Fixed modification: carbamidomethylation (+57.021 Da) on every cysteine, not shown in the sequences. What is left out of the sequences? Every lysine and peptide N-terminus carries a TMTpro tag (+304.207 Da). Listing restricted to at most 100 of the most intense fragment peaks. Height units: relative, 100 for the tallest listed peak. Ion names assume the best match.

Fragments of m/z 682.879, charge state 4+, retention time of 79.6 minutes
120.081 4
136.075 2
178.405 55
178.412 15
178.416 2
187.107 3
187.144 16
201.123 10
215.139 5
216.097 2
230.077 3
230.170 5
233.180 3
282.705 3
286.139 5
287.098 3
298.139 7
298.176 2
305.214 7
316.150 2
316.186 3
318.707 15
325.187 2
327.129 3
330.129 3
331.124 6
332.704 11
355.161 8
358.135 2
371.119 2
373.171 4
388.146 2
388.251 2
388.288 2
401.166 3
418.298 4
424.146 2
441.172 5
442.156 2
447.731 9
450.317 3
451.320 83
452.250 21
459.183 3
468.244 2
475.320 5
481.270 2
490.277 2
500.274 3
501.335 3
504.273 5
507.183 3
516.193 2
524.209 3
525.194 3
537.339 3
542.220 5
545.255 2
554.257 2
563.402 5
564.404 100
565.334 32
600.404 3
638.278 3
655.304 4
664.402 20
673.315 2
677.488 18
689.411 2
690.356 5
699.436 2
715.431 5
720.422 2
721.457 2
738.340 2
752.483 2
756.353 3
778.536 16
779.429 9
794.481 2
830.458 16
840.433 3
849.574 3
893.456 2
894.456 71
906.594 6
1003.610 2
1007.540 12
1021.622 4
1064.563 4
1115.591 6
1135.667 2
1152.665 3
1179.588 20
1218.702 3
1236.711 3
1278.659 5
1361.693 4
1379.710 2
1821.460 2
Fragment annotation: 451.32 (y1 +K); 564.40 (y2 +L); 282.71 (y2++); 677.49 (y3 +I); 778.54 (y4 +T); 849.57 (y5 +A); 906.59 (y6 +G); 1021.62 (y7 +D); 1135.67 (y8 +N); 1236.71 (y9 +T); 452.25 (b1 +M(ox)); 565.33 (b2 +L); 664.40 (b3 +V); 779.43 (b4 +D); 894.46 (b5 +D); 1007.54 (b6 +I); 1064.56 (b7 +G); 1179.59 (b8 +D); 1278.66 (b9 +V); 1379.71 (b10 +T); 1003.61 (y7-H2O); 1218.70 (y9-H2O); 501.34 (b2-CH4SO); 600.40 (b3-CH4SO); 715.43 (b4-CH4SO); 830.46 (b5-CH4SO); 1115.59 (b8-CH4SO); 1361.69 (b10-H2O); 537.34 (a2); 187.14 (internal TI-CO); 201.12 (internal VT); 215.14 (internal TI); 216.10 (internal TN); 230.08 (internal ND); 286.14 (internal DIG); 287.10 (internal NDG); 298.14 (internal DVT-H2O); 298.18 (internal TIT-H2O); 316.15 (internal DVT); 316.19 (internal TIT); 330.13 (internal VDD); 331.12 (internal TND); 358.14 (internal NDGA); 373.17 (internal GDVT); 388.15 (internal TNDG); 401.17 (internal DDIG); 305.21 (cleaved tag)
What it could be:
1) M(ox)LVDDIGDVTITNDGATILK | firm
Modified residues: oxidation on M1 | Molecular formula: C106[13C]14H204N24[15N]4O40S | Theoretical neutral mass: 2727.4861 Da | Cleavages seen: 19 of 19 | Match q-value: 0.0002 | Source protein: T-complex protein 1 subunit alpha (TCP1, P17987) | Order not shown by the fragments: none

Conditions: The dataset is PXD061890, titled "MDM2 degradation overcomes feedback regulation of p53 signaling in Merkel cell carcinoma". The sample analysed here came from Homo sapiens. Enzymatic digestion was performed using trypsin. Measured on Orbitrap Fusion Lumos (HCD).